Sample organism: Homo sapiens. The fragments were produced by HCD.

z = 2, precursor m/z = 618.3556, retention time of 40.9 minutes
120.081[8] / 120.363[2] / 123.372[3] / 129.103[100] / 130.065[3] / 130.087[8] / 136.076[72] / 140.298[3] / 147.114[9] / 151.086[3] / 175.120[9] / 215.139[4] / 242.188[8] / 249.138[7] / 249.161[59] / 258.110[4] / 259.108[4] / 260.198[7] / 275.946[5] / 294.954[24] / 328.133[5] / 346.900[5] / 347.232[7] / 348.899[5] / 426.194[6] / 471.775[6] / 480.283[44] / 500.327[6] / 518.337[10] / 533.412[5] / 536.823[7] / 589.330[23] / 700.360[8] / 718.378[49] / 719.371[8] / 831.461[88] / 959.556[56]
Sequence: YLKLENQSLK
Estimated confidence: 99%
PTMs: none; Chemical formula: C56H94N14O17; Theoretical neutral mass: 1234.6921 Da; Precursor error: +3.6 ppm; Explained intensity: 82%; Bond coverage: 8 of 9; Measured neutral mass: 1234.697 Da; Stretches of unproven order: N6-Q7
Ion assignments:
120.081[8] [none] / 120.363[2] [none] / 123.372[3] [none] / 129.103[100] [y_1-H2O] / 130.065[3] [none] / 130.087[8] [y_1-NH3] / 136.076[72] [immonium Y] / 140.298[3] [none] / 147.114[9] [y_1] / 151.086[3] [none] / 175.120[9] [none] / 215.139[4] [none] / 242.188[8] [y_2-H2O] / 249.138[7] [none] / 249.161[59] [a_2] / 258.110[4] [none] / 259.108[4] [none] / 260.198[7] [y_2] / 275.946[5] [none] / 294.954[24] [none] / 328.133[5] [none] / 346.900[5] [none] / 347.232[7] [y_3] / 348.899[5] [none] / 426.194[6] [none] / 471.775[6] [none] / 480.283[44] [y_8++] / 500.327[6] [b_4-H2O] / 518.337[10] [b_4] / 533.412[5] [none] / 536.823[7] [y_9++] / 589.330[23] [y_5] / 700.360[8] [y_6-H2O] / 718.378[49] [y_6] / 719.371[8] [none] / 831.461[88] [y_7] / 959.556[56] [y_8]